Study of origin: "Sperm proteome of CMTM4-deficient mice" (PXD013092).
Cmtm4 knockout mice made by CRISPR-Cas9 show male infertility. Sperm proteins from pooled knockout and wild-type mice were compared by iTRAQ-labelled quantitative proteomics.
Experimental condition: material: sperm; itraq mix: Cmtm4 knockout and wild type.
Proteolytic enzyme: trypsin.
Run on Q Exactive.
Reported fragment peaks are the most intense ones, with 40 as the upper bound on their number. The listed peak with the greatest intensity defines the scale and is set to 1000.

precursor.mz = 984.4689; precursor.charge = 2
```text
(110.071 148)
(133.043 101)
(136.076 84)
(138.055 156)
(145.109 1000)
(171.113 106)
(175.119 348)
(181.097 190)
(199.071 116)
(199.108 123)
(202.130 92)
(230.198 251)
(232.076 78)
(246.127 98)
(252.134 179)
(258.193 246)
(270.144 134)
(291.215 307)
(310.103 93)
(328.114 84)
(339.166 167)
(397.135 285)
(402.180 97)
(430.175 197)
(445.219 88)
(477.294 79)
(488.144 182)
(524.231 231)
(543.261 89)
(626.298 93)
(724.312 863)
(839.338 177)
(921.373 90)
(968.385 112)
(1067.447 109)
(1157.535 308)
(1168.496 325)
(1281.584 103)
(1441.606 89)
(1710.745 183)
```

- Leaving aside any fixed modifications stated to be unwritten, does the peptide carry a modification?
  Modified: yes (an iTRAQ 4-plex tag on the N-terminus and carbamidomethylation on C5).

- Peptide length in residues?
  It has 16 residues.

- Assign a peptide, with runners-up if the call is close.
  1. (+144.10)-IPTAC(+57.02)ITVEDAEMMSR - firm

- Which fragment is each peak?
  175.119 = y1; 524.231 = y4; 724.312 = y6; 839.338 = y7; 968.385 = y8; 1067.447 = y9; 1168.496 = y10; 1281.584 = y11; 1441.606 = y12; 1710.745 = y15; 258.193 = b1; 230.198 = a1; 252.134 = int. PTA-18; 270.144 = int. PTA; 430.175 = int. PTAC(+57.02); 543.261 = int. PTAC(+57.02)I; 133.043 = Imm-C(cam); 145.109 = intact tag

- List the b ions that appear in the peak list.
  b1.

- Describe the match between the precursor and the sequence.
  Calculation gives m/z 984.4715, hence an error of -2.6 ppm.

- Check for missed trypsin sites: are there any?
  Count: 0.

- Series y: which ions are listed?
  y1, y4, y6, y7, y8, y9, y10, y11, y12 and y15.